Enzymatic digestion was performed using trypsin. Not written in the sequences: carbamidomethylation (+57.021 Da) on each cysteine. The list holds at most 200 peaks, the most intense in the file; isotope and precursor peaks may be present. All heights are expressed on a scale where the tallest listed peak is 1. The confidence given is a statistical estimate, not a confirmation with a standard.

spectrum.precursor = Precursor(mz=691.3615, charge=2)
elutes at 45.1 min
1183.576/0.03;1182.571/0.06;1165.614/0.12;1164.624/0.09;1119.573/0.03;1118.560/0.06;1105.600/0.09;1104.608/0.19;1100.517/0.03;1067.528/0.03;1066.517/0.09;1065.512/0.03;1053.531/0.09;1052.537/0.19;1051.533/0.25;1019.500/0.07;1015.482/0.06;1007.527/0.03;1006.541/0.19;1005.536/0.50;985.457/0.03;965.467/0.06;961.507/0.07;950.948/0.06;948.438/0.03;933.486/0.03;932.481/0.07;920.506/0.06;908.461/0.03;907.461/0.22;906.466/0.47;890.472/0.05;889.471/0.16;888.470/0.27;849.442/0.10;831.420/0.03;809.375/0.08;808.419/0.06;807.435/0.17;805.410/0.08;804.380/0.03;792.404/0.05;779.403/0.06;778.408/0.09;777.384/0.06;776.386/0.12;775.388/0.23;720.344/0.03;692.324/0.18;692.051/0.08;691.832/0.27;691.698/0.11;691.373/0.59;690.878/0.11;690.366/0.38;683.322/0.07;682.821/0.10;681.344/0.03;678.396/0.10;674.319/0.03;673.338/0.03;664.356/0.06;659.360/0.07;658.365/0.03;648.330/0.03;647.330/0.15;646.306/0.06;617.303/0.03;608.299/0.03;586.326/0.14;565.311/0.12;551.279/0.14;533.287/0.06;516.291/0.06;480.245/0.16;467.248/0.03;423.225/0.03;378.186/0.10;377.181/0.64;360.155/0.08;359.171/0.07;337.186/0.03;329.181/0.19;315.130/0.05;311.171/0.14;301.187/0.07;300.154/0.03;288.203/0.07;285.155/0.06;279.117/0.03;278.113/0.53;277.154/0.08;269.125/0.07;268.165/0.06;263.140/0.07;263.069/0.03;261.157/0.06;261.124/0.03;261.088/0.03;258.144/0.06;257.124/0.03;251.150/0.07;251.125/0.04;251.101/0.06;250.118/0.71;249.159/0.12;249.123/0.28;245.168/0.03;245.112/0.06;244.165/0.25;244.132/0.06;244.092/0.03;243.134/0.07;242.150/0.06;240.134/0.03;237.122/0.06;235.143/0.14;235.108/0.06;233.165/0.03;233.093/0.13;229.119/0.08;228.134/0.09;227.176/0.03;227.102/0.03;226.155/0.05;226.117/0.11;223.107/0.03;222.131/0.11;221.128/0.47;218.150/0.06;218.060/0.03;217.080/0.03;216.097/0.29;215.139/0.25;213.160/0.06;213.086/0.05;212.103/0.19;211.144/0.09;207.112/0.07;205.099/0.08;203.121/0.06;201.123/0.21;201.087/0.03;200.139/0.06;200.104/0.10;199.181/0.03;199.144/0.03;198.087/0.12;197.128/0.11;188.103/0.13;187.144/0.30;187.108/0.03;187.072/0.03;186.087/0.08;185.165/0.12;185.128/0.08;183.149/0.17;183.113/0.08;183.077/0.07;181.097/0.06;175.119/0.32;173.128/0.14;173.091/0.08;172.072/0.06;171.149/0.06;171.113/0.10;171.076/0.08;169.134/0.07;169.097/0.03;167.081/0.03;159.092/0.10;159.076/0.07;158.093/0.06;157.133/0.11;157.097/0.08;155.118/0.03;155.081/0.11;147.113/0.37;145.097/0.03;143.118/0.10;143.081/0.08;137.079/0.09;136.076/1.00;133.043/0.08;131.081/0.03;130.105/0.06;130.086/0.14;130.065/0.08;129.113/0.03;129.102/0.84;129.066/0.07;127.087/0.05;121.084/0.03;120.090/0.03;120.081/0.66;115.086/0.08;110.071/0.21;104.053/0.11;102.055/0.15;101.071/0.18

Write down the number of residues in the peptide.
Residue count: 13.

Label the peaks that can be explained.
147.11: y1
423.23: y3
480.25: y4
551.28: y5
778.41: y7
849.44: y8
906.47: y9
1005.54: y10
1104.61: y11
278.11: b2
377.18: b3
129.10: y1-H2O
130.09: y1-NH3
258.14: y2-H2O
261.09: b2-NH3
359.17: b3-H2O
360.16: b3-NH3
250.12: a2
228.13: int. VGA
242.15: int. IAG
102.06: E immonium
120.08: F immonium
136.08: Y immonium
121.08: F immonium isotope
137.08: Y immonium isotope
279.12: b2 isotope
378.19: b3 isotope
1006.54: y10 isotope

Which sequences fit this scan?
NYVVGANIAGFEK, 99%